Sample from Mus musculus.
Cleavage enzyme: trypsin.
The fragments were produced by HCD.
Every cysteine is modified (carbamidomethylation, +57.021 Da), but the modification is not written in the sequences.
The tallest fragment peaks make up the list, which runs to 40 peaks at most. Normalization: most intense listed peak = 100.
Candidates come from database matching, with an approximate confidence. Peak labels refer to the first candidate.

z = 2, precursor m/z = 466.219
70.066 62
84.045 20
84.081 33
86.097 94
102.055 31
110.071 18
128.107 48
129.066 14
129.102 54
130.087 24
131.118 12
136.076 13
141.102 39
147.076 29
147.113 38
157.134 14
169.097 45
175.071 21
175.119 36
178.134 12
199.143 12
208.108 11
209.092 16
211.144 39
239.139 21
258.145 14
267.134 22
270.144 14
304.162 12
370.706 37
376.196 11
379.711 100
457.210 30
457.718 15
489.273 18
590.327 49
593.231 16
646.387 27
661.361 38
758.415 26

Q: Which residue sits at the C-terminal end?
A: Arginine, symbol R.

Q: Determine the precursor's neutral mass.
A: A neutral mass of 930.423 Da follows from (m/z − 1.00728) × 2.

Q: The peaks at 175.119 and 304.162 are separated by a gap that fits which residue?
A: The distance between the peaks is 129.043, which fits the residue mass of glutamate (E), 129.043.

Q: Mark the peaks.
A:
  86.097 L/I immonium
  70.066 P immonium
  175.119 y1
  102.055 E immonium
  457.210 precursor-H2O^2+
  84.045 E-H2O immonium
  209.092 b2-NH3
  593.231 y4
  304.162 y2
  208.108 b2-H2O

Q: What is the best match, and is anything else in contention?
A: QPLCEER [strong, 95%]